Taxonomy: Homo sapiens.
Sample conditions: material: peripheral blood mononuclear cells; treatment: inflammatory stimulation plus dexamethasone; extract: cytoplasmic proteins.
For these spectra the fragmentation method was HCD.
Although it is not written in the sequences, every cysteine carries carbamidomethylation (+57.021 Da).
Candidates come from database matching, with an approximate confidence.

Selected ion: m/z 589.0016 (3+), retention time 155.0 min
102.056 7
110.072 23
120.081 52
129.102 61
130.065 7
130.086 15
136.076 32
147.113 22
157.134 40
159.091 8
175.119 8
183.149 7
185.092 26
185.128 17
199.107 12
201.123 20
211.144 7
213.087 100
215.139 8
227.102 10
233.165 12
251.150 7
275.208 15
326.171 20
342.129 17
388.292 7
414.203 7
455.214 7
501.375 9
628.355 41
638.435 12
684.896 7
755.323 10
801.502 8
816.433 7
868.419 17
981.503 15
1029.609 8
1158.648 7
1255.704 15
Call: LAPDLPEDLYHLIKK
Estimated probability: 99%
Precursor mass error: +0.5 ppm | Share of listed intensity explained: 53% | Backbone bonds with an ion: 11 of 14 | Protein match: Small ribosomal subunit protein uS15 (RPS13, P62277) | Position in protein: 80-94 | Protein's organism: Homo sapiens | Residues the ladder does not order: L1-A2, P3-D4, D8-L9
What each peak is: 102.056 [imm E], 110.072 [imm H], 129.102 [y1-H2O], 130.086 [y1-NH3], 136.076 [imm Y], 147.113 [y1], 157.134 [a2], 185.128 [b2], 275.208 [y2], 326.171 [internal PDL], 342.129 [internal PED], 388.292 [y3], 455.214 [internal DLPE], 501.375 [y4], 628.355 [y10++], 638.435 [y5], 684.896 [y11++], 801.502 [y6], 1029.609 [y8], 1158.648 [y9], 1255.704 [y10]